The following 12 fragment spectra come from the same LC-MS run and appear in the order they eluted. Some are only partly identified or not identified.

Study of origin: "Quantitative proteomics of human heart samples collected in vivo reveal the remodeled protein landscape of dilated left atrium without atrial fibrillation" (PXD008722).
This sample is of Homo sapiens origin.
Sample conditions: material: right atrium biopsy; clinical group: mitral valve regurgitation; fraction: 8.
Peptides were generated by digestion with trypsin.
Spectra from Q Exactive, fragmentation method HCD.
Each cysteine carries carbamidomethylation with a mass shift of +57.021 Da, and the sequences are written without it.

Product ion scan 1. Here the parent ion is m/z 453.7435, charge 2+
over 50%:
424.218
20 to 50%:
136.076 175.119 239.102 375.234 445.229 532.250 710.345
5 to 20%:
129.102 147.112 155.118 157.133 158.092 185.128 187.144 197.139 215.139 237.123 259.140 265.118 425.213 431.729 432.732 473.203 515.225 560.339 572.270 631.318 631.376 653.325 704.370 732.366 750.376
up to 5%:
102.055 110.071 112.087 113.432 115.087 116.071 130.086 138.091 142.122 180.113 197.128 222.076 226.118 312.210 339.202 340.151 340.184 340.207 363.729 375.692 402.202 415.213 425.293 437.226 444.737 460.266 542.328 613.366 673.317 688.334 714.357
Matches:
- IW[+3.9949]NNVTR	70%
- anything else	30%
Measured neutral mass: 905.472 Da
Explained peaks:
* 112.087 = Imm-R-NH3
* 158.092 = y1-NH3
* 175.119 = y1
* 259.140 = y2-NH3
* 375.234 = y3
* 444.737 = parent-H2O^2+
* 445.229 = parent-NH3^2+
* 515.225 = b4-NH3
* 532.250 = b4
* 631.318 = b5
* 704.370 = a6
* 714.357 = b6-H2O
* 732.366 = b6

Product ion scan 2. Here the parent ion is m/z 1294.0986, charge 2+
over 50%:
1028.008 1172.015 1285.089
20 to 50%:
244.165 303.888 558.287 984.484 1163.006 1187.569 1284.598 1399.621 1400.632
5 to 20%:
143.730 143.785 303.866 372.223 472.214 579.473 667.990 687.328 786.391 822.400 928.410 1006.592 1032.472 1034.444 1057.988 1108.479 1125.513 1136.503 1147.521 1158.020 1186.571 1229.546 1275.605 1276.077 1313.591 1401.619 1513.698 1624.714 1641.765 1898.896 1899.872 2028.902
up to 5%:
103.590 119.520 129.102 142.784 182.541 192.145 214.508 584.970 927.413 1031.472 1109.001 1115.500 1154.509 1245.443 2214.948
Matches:
- NKNDSEKEQISSGHN[+0.9840]MVEGEGAPK picked at isotope +1	85%
- anything else	15%
Intensity explained: 60% | Source protein: F-box only protein 40 (FBXO40, Q9UH90) | Species: Homo sapiens | Measured neutral mass: 2586.183 Da (M+1 peak)
Explained peaks:
* 129.102 = y1-H2O
* 244.165 = y2
* 372.223 = y4
* 472.214 = b4
* 558.287 = y6
* 687.328 = y7
* 786.391 = y8
* 927.413 = b8-H2O
* 928.410 = b8-NH3
* 1032.472 = y10
* 1034.444 = b19-H2O^2+
* 1057.988 = y20^2+
* 1115.500 = y21^2+
* 1136.503 = b21^2+
* 1163.006 = b22-H2O^2+
* 1172.015 = b22^2+
* 1186.571 = b10
* 1187.569 = b10 isotope
* 1284.598 = parent-H2O^2+
* 1285.089 = parent-NH3^2+
* 1313.591 = y13
* 1399.621 = b13-H2O
* 1400.632 = y14
* 1513.698 = y15
* 1624.714 = y16-NH3
* 1641.765 = y16
* 1898.896 = y18
* 1899.872 = b17
* 2028.902 = b18
* 2214.948 = b20

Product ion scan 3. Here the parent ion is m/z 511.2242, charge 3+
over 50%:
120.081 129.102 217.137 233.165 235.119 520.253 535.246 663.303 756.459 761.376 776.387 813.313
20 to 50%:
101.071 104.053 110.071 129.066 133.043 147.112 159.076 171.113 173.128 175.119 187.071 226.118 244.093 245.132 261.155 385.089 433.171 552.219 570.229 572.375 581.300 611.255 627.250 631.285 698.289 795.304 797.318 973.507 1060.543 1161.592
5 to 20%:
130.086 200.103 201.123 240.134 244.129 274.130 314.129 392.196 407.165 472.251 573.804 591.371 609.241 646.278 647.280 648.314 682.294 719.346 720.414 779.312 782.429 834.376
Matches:
- HP[+15.9949]GDFGADAQGAMNK	65%
- anything else	35%
Measured neutral mass: 1530.651 Da
Explained peaks:
* 101.071 = Imm-Q
* 104.053 = Imm-M
* 110.071 = Imm-H
* 120.081 = Imm-F
* 129.102 = y1-H2O
* 130.086 = y1-NH3
* 147.112 = y1
* 244.093 = internal GAD
* 244.129 = y2-NH3
* 261.155 = y2
* 314.129 = b6^2+
* 392.196 = y3
* 407.165 = b8^2+
* 433.171 = internal P[+15.9949]GDF
* 520.253 = y5
* 552.219 = b5-H2O
* 570.229 = b5
* 609.241 = b6-H2O
* 627.250 = b6
* 631.285 = y6-NH3
* 648.314 = y6
* 698.289 = b7
* 719.346 = y7
* 795.304 = b8-H2O
* 813.313 = b8
* 834.376 = y8

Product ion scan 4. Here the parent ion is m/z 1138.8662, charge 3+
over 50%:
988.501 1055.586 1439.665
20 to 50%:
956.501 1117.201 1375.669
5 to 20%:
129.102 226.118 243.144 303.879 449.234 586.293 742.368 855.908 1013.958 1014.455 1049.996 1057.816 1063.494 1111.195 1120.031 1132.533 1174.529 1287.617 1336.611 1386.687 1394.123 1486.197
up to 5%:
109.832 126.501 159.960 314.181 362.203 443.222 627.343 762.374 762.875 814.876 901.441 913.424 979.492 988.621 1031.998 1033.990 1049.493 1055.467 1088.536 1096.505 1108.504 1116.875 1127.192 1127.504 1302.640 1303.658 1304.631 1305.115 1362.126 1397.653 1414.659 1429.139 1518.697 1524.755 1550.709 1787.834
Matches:
- NKAELADSM[+15.9949]KN[+0.9840]EAGIDEGHVIGESESVHSGASK picked at isotope +1	65%
- NKAELADSM[+15.9949]KNEAGIDEGHVIGESESVHSGASK picked at isotope +2	25%
Source protein: Isoform 4 of Microtubule-associated protein 4 (MAP4, P27816-4) | Species: Homo sapiens | Measured neutral mass: 3413.577 Da (M+1 peak)
Explained peaks for the first candidate:
* 129.102 = y1-H2O
* 226.118 = b2-NH3
* 243.144 = b2
* 314.181 = b3
* 362.203 = y4
* 443.222 = b4
* 449.234 = y5
* 586.293 = y6
* 627.343 = b6
* 742.368 = b7
* 762.374 = y15^2+
* 762.875 = y15^2+ isotope
* 901.441 = y9
* 1014.455 = b19^2+
* 1055.467 = b20-NH3^2+
* 1057.816 = y31^3+
* 1117.201 = parent-CH4SO^3+
* 1132.533 = parent-H2O^3+
* 1174.529 = y12
* 1287.617 = y13
* 1336.611 = y26^2+
* 1362.126 = y27-CH4SO^2+
* 1386.687 = y14
* 1394.123 = y27^2+
* 1414.659 = b27^2+
* 1486.197 = y29^2+
* 1518.697 = y30-CH4SO^2+
* 1550.709 = y30^2+

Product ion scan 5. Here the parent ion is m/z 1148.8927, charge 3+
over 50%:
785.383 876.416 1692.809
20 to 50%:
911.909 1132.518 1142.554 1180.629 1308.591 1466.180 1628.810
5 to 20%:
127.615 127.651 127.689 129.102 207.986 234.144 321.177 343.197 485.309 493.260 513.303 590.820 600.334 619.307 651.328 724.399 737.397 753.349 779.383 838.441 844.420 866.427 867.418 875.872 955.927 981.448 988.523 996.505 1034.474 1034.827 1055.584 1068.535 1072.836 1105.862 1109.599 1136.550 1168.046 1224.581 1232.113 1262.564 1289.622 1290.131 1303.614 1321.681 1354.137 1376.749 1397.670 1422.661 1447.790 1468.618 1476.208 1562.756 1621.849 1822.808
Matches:
- KVDGISHTSALAPVASSPKECPTEDSGASATASSK picked at isotope +1	99%
Intensity explained: 55% | Source protein: Nascent polypeptide-associated complex subunit alpha, muscle-specific form (NACA, E9PAV3) | Species: Homo sapiens | Measured neutral mass: 3443.656 Da (M+1 peak)
Explained peaks:
* 129.102 = y1-H2O
* 234.144 = y2
* 321.177 = y3
* 343.197 = b3
* 485.309 = a5
* 493.260 = y5
* 513.303 = b5
* 590.820 = b12^2+
* 600.334 = b6
* 651.328 = y7
* 724.399 = b15^2+
* 737.397 = b7
* 779.383 = y9
* 838.441 = b8
* 866.427 = y10
* 911.909 = y18^2+
* 981.448 = y11
* 988.523 = b20^2+
* 996.505 = b10
* 1068.535 = b21^2+
* 1072.836 = y33^3+
* 1105.862 = y34^3+
* 1109.599 = b11
* 1132.518 = y23^2+
* 1142.554 = parent-H2O^3+
* 1168.046 = y24^2+
* 1180.629 = b12
* 1224.581 = y25^2+
* 1232.113 = b24^2+
* 1289.622 = b25^2+
* 1290.131 = b25^2+ isotope
* 1303.614 = y27^2+
* 1308.591 = y14
* 1354.137 = y28^2+
* 1376.749 = b14
* 1422.661 = y29^2+
* 1447.790 = b15
* 1466.180 = y30^2+
* 1468.618 = y15
* 1476.208 = b30^2+
* 1621.849 = b17
* 1822.808 = y18

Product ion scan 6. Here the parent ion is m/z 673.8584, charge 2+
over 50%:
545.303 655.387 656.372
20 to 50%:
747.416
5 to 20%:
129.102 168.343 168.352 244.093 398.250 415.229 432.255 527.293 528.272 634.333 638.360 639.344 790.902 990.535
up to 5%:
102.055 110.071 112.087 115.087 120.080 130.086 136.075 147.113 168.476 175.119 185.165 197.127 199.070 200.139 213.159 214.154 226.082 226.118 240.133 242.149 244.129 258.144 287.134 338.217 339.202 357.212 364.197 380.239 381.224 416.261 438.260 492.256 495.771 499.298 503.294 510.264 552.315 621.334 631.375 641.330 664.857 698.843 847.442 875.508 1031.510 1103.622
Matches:
- ENLN[+0.9840]KLMTNLR	99%
Mass error: -0.1 ppm | Intensity explained: 17% | Measured neutral mass: 1345.702 Da
Explained peaks:
* 102.055 = a1
* 112.087 = Imm-R-NH3
* 175.119 = y1
* 226.082 = b2-H2O
* 244.093 = b2
* 438.260 = y7^2+
* 495.771 = y8^2+
* 503.294 = y4
* 552.315 = y9^2+
* 634.333 = y5
* 664.857 = parent-H2O^2+
* 747.416 = y6
* 875.508 = y7
* 990.535 = y8
* 1103.622 = y9

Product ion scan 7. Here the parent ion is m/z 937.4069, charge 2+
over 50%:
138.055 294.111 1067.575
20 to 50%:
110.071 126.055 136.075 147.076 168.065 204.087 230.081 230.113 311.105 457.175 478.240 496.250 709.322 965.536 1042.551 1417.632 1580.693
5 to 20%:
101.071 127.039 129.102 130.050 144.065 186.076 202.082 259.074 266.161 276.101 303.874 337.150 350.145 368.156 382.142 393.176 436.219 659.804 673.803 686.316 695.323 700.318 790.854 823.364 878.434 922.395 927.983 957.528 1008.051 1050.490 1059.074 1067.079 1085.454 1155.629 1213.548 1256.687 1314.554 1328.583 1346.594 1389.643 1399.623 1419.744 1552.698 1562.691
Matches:
- ETHKPLGDW[+31.9898]SYAYM[+15.9949]Q	85%
- anything else	15%
Mass error: +0.2 ppm | Intensity explained: 52% | Source protein: Delta-1-pyrroline-5-carboxylate dehydrogenase, mitochondrial (ALDH4A1, P30038) | Species: Homo sapiens | Measured neutral mass: 1872.799 Da
Explained peaks:
* 101.071 = Imm-Q
* 110.071 = Imm-H
* 130.050 = y1-NH3
* 136.075 = Imm-Y
* 147.076 = y1
* 230.113 = y2-CH4SO
* 266.161 = internal HK
* 276.101 = y2-H2O
* 294.111 = y2
* 311.105 = internal YM[+15.9949]
* 350.145 = b3-H2O
* 368.156 = b3
* 382.142 = internal AYM[+15.9949]
* 393.176 = y3-CH4SO
* 457.175 = y3
* 478.240 = b4-H2O
* 496.250 = b4
* 673.803 = b11^2+
* 700.318 = b12-H2O^2+
* 709.322 = b12^2+
* 790.854 = b13^2+
* 878.434 = b8
* 1314.554 = y11-CH4SO
* 1328.583 = b11-H2O
* 1346.594 = b11
* 1389.643 = a12
* 1399.623 = b12-H2O
* 1417.632 = b12
* 1552.698 = a13
* 1562.691 = b13-H2O
* 1580.693 = b13

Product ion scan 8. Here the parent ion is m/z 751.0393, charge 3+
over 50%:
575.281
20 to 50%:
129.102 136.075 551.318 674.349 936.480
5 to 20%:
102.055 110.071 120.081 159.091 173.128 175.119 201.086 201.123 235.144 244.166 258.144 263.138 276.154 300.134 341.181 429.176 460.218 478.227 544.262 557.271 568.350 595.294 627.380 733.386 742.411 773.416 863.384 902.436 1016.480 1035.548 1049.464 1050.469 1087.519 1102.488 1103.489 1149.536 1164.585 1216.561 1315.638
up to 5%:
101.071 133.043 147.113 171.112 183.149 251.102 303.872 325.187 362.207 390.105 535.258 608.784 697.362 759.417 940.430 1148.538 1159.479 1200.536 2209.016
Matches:
- KLGQSLDCNAEVYVVPW[+15.9949]EK	75%
- anything else	25%
Measured neutral mass: 2250.096 Da
Explained peaks:
* 101.071 = Imm-Q
* 102.055 = Imm-E
* 129.102 = y1-H2O
* 133.043 = Imm-C(cam)
* 136.075 = Imm-Y
* 147.113 = y1
* 159.091 = Imm-W
* 171.112 = internal LG
* 173.128 = internal SL-CO
* 201.086 = internal AE
* 201.123 = internal SL
* 235.144 = internal VY-CO
* 258.144 = y2-H2O
* 263.138 = internal VY
* 276.154 = y2
* 300.134 = internal PW[+15.9949]
* 362.207 = internal VYV
* 390.105 = internal DCN
* 429.176 = internal PW[+15.9949]E
* 460.218 = y3-H2O
* 478.227 = y3
* 535.258 = b10-H2O^2+
* 544.262 = b10^2+
* 557.271 = y4-H2O
* 575.281 = y4
* 608.784 = b11^2+
* 627.380 = b6
* 674.349 = y5
* 742.411 = b7
* 773.416 = y6
* 902.436 = b8
* 936.480 = y7
* 1016.480 = b9
* 1035.548 = y8
* 1087.519 = b10
* 1164.585 = y9
* 1216.561 = b11
* 1315.638 = b12

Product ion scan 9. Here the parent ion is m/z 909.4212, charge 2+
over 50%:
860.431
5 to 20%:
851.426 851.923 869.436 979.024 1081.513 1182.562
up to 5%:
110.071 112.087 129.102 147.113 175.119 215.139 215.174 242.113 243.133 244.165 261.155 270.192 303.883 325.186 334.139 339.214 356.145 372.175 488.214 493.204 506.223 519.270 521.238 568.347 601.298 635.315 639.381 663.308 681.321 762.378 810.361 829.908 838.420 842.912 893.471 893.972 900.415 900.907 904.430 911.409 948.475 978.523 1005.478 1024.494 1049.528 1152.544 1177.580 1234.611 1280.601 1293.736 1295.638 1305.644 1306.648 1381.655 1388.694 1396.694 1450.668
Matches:
- RLS[+79.9663]TQFTAANELACR	95%
Mass error: -0.7 ppm | Intensity explained: 48% | Source protein: Perilipin-1 (PLIN1, O60240) | Species: Homo sapiens | Measured neutral mass: 1816.828 Da
Explained peaks:
* 112.087 = Imm-R-NH3
* 175.119 = y1
* 215.139 = internal EL-CO
* 243.133 = internal EL
* 270.192 = b2
* 339.214 = b3-H3PO4
* 519.270 = y4
* 601.298 = b11-H3PO4^2+
* 860.431 = parent-H3PO4^2+
* 900.415 = parent-H2O^2+
* 900.907 = parent-NH3^2+
* 904.430 = y8
* 1005.478 = y9
* 1152.544 = y10
* 1280.601 = y11
* 1381.655 = y12
* 1450.668 = y13-H3PO4

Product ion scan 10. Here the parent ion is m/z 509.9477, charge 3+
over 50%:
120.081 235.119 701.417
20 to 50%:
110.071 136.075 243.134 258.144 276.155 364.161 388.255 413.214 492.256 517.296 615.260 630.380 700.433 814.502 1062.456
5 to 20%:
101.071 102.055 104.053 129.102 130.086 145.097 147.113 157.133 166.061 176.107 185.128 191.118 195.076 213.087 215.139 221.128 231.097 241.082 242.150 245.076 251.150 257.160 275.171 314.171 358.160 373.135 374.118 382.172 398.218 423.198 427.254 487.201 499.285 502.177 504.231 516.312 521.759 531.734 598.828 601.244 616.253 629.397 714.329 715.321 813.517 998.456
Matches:
- IEDEQVLALQ[+0.9840]LQK	95%
Mass error: +1.4 ppm | Intensity explained: 40% | Source protein: Myosin-6 (MYH6, P13533) | Species: Homo sapiens | Measured neutral mass: 1526.821 Da
Explained peaks:
* 101.071 = Imm-Q
* 102.055 = Imm-E
* 129.102 = y1-H2O
* 130.086 = y1-NH3
* 147.113 = y1
* 215.139 = a2
* 243.134 = b2
* 257.160 = y2-H2O
* 258.144 = y2-NH3
* 275.171 = y2
* 314.171 = internal ALQ[+0.9840]
* 358.160 = b3
* 373.135 = internal DEQ
* 374.118 = internal EDE
* 388.255 = y3
* 427.254 = internal LALQ[+0.9840]
* 487.201 = b4
* 499.285 = y4-H2O
* 502.177 = internal EDEQ
* 517.296 = y4
* 615.260 = b5
* 630.380 = y5
* 701.417 = y6
* 714.329 = b6
* 814.502 = y7

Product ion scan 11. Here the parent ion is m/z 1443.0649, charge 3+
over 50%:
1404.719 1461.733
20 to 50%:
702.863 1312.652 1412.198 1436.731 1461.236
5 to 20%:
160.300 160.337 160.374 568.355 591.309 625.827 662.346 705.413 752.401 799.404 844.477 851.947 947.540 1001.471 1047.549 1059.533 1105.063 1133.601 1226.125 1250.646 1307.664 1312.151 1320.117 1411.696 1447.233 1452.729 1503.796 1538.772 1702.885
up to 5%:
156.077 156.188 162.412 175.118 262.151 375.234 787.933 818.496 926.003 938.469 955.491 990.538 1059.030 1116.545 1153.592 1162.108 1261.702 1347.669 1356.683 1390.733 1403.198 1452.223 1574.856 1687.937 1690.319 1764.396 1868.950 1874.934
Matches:
- RLQAVHLEGEKEIAIYQDDLEGDAQVPGPPTGVHASEISR picked at isotope +2	99%
Intensity explained: 82% | Source protein: Myomesin-2 (MYOM2, P54296) | Species: Homo sapiens | Measured neutral mass: 4326.173 Da (M+2 peak)
Explained peaks:
* 175.118 = y1
* 262.151 = y2
* 375.234 = y3
* 568.355 = b5
* 591.309 = y5
* 625.827 = y12^2+
* 662.346 = y6
* 702.863 = y14^2+
* 705.413 = b6
* 752.401 = y15^2+
* 787.933 = b14^2+
* 799.404 = y7
* 818.496 = b7
* 844.477 = b15^2+
* 851.947 = y17^2+
* 926.003 = b16^2+
* 938.469 = y9-NH3
* 947.540 = b8
* 955.491 = y9
* 1047.549 = b18^2+
* 1059.030 = y21^2+
* 1059.533 = y21^2+ isotope
* 1105.063 = b19^2+
* 1116.545 = y22^2+
* 1133.601 = b10
* 1153.592 = y11
* 1226.125 = b21^2+
* 1250.646 = y12
* 1261.702 = b11
* 1307.664 = y13
* 1312.151 = b23^2+
* 1312.652 = b23^2+ isotope
* 1347.669 = b24^2+
* 1390.733 = b12
* 1404.719 = y14
* 1411.696 = b25^2+
* 1412.198 = b25^2+ isotope
* 1452.223 = b26-H2O^2+
* 1452.729 = b26-NH3^2+
* 1461.236 = b26^2+
* 1461.733 = b26^2+ isotope
* 1503.796 = y15
* 1574.856 = b14
* 1687.937 = b15
* 1702.885 = y17
* 1874.934 = y19

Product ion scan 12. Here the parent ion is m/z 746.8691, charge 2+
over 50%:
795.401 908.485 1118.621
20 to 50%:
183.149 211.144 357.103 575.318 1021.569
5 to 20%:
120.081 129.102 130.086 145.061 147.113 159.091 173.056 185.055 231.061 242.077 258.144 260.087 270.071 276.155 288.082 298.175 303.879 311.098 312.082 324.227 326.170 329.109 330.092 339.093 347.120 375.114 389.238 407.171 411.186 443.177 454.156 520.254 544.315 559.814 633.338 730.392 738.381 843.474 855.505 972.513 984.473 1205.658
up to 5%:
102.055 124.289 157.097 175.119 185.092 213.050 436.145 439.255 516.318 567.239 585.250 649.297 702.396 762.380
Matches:
- DN[+0.9840]GSPILGYWLEK	98%
Mass error: -0.6 ppm | Intensity explained: 79% | Source protein: Titin (TTN, Q8WZ42) | Species: Homo sapiens | Measured neutral mass: 1491.724 Da
Explained peaks:
* 102.055 = Imm-E
* 129.102 = y1-H2O
* 130.086 = y1-NH3
* 145.061 = internal GS
* 147.113 = y1
* 157.097 = internal SP-CO
* 159.091 = Imm-W
* 173.056 = internal N[+0.9840]G
* 183.149 = internal PI-CO
* 185.092 = internal SP
* 211.144 = internal PI
* 213.050 = b2-H2O
* 231.061 = b2
* 258.144 = y2-H2O
* 260.087 = a3
* 270.071 = b3-H2O
* 276.155 = y2
* 288.082 = b3
* 298.175 = internal SPI
* 324.227 = internal PIL
* 347.120 = a4
* 357.103 = b4-H2O
* 375.114 = b4
* 389.238 = y3
* 407.171 = internal GYW
* 454.156 = b5-H2O
* 520.254 = internal LGYW
* 544.315 = internal PILGY
* 559.814 = y9^2+
* 567.239 = b6-H2O
* 575.318 = y4
* 585.250 = b6
* 730.392 = internal PILGYW
* 738.381 = y5
* 795.401 = y6
* 908.485 = y7
* 1021.569 = y8
* 1118.621 = y9
* 1205.658 = y10